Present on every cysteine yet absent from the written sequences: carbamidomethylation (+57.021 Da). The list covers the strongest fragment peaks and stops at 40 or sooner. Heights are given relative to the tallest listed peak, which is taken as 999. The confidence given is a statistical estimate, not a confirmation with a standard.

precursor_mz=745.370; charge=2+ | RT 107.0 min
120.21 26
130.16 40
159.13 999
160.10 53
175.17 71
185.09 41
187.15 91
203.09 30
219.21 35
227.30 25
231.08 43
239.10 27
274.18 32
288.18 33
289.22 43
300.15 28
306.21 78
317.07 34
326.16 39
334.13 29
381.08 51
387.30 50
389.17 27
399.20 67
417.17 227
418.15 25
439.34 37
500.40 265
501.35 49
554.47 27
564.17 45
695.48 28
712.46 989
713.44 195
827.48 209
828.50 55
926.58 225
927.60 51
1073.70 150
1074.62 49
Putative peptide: DDWFVDPDILVR
Confidence in the match: 99%
Other possibilities: nothing close
Modifications: none
Molecular formula: C69H100N16O21
Intensity explained: 85%
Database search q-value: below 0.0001
Source protein: Urea amidolyase related protein (MSMEI_0424, I7F5N2)
Measured neutral mass: 1488.725 Da
Marked peaks: 175.17: y(1), 274.18: y(2), 387.30: y(3), 500.40: y(4), 712.46: y(6), 827.48: y(7), 926.58: y(8), 1073.70: y(9), 231.08: b(2), 417.17: b(3), 564.17: b(4), 695.48: y(6)-NH3, 399.20: b(3)-H2O, 203.09: a(2), 389.17: a(3), 120.21: imm F, 159.13: imm W, 418.15: b(3) iso1, 501.35: y(4) iso1, 713.44: y(6) iso1, 828.50: y(7) iso1, 927.60: y(8) iso1, 1074.62: y(9) iso1

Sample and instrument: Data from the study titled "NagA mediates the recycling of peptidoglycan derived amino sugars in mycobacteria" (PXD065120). Source species: Mycolicibacterium smegmatis. Sample conditions: material: whole cells; medium: Middlebrook 7H9; time: mid-exponential phase (OD600 0.8); genotype: wild type. Protease for the digest: trypsin. The data come from Orbitrap Fusion. Fragment tolerance: 0.5 m/z.